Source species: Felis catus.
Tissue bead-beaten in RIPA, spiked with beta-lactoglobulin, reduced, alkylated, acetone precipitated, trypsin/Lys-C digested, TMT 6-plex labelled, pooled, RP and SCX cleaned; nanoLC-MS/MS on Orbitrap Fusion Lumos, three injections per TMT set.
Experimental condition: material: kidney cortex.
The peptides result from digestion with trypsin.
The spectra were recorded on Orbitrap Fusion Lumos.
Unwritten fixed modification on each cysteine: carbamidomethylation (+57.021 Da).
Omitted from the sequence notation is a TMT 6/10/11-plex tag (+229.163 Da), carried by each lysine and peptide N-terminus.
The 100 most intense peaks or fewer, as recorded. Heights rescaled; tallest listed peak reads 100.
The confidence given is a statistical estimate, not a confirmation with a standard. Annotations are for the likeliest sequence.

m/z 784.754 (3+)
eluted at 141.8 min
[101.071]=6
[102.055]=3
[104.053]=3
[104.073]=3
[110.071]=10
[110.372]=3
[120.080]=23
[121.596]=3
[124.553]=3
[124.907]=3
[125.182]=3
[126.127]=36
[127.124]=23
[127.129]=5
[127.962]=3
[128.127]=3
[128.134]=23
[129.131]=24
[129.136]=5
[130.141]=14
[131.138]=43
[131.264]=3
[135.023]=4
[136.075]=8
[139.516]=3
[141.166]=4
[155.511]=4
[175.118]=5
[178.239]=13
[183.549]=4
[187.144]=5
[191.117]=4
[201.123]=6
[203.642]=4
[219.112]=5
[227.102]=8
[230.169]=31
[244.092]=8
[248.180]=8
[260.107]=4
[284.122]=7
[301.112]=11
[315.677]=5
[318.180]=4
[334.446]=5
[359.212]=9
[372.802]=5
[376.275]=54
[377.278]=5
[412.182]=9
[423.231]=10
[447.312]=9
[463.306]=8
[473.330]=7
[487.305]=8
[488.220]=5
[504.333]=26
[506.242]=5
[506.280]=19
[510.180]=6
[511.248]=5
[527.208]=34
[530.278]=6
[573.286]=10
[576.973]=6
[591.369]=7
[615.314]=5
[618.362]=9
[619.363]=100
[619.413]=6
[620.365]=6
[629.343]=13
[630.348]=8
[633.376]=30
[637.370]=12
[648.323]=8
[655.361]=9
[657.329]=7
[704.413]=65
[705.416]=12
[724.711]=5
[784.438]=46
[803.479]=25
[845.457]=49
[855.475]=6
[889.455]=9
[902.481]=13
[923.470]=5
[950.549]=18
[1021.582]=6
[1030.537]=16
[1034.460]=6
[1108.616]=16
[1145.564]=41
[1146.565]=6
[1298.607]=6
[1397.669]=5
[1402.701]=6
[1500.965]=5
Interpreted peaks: 376.28 y1+ | 504.33 y2+ | 633.38 y3+ | 704.41 y4+ | 803.48 y5+ | 950.55 y6+ | 1021.58 y7+ | 1108.62 y8+ | 359.21 b1+ | 506.28 b2+ | 619.36 b3+ | 845.46 b5+ | 902.48 b6+ | 1030.54 b7+ | 1145.56 b8+ | 1402.70 b11+ | 487.31 y2-NH3+ | 591.37 a3+ | 191.12 int AF-CO | 219.11 int AF | 227.10 int PE | 244.09 int QD | 284.12 int PEG | 301.11 int GQD | 318.18 int AFV | 412.18 int PEGQ | 527.21 int PEGQD | 101.07 immonium Q | 102.06 immonium E | 120.08 immonium F | 230.17 cleaved tag | 126.13 reporter | 127.12 reporter | 127.13 reporter | 128.13 reporter | 128.13 reporter | 129.13 reporter | 129.14 reporter | 130.14 reporter | 131.14 reporter | 377.28 y1+ M+1 | 620.37 b3+ M+1 | 705.42 y4+ M+1 | 1146.57 b8+ M+1
Assignment: EFLPEGQDVSAFVAEQK
How sure: 99%
Chemical formula: C101[13C]8H168N22[15N]2O33; Calculated mass: 2351.2415 Da; Matched intensity: 70%; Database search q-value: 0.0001; Residues whose order the peaks leave open: P4-E5